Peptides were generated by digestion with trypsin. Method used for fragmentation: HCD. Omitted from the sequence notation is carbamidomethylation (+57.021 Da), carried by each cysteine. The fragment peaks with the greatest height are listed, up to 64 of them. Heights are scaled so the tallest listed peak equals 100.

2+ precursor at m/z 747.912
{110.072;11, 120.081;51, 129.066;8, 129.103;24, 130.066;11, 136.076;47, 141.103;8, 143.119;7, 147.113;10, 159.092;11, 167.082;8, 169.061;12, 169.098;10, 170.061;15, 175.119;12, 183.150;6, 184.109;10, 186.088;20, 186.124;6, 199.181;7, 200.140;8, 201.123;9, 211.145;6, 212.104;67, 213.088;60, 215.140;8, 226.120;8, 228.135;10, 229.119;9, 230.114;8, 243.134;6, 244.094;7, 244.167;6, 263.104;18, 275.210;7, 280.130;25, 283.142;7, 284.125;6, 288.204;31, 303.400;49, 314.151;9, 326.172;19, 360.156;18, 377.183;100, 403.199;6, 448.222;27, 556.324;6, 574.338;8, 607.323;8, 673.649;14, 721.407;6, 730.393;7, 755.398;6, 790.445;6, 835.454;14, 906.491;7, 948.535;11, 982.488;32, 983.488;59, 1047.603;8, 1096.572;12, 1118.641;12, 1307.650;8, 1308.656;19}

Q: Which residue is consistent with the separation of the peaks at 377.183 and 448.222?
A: Between the peaks lies a gap of 71.039, matching alanine (A), for which the residue mass is 71.037.

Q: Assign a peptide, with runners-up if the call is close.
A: LANKFFNIVAPNF
Match confidence: confident
Alternative assignments: none

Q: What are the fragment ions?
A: 120.081 Imm-F, 263.104 y2-NH3, 280.130 y2, 283.142 int(APN), 360.156 y3-NH3, 377.183 y3, 448.222 y4, 556.324 b5-H2O, 574.338 b5, 721.407 b6, 835.454 b7, 948.535 b8, 1047.603 b9, 1118.641 b10

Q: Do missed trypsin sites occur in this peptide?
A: Missed cleavages: 1; C-terminal to K4.

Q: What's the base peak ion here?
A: Ion y3 is the peak at m/z 377.183: the last 3 residues (PNF), charge 1+.

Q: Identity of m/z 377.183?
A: The peak at m/z 377.183 is the ion y3, which here means the last 3 residues (PNF), charge 1+.